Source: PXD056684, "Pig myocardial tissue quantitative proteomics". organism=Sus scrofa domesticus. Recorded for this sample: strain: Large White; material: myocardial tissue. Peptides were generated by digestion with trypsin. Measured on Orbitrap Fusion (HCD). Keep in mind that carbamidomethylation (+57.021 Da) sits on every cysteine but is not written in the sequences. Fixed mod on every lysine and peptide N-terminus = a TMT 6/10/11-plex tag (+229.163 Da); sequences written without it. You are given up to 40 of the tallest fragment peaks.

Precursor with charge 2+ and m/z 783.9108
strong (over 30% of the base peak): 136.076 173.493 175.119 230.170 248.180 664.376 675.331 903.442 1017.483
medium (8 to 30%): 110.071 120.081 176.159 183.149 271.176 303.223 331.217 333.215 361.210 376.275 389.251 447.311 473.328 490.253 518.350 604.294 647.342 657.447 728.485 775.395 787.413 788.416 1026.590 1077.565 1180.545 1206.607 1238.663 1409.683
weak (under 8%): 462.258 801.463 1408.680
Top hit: MENALDNYVIR
ID confidence: 99%
Alternative assignments: none close
Mods: only the fixed ones | Elemental formula: C65[13C]4H112N17[15N]O21S | Precursor error: -0.3 ppm | Intensity explained: 60% | Measured neutral mass: 1565.807 Da
Ion assignments:
| m/z | ion |
|---|---|
| 136.076 | imm. Y |
| 175.119 | y1+ |
| 230.170 | cleaved tag |
| 271.176 | y2-NH3+ |
| 333.215 | a1+ |
| 361.210 | b1+ |
| 462.258 | a2+ |
| 490.253 | b2+ |
| 604.294 | b3+ |
| 664.376 | y5+ |
| 675.331 | b4+ |
| 775.395 | precursor-NH3++ |
| 788.416 | b5+ |
| 903.442 | b6+ |
| 1017.483 | b7+ |
| 1077.565 | y9+ |
| 1180.545 | b8+ |
| 1206.607 | y10+ |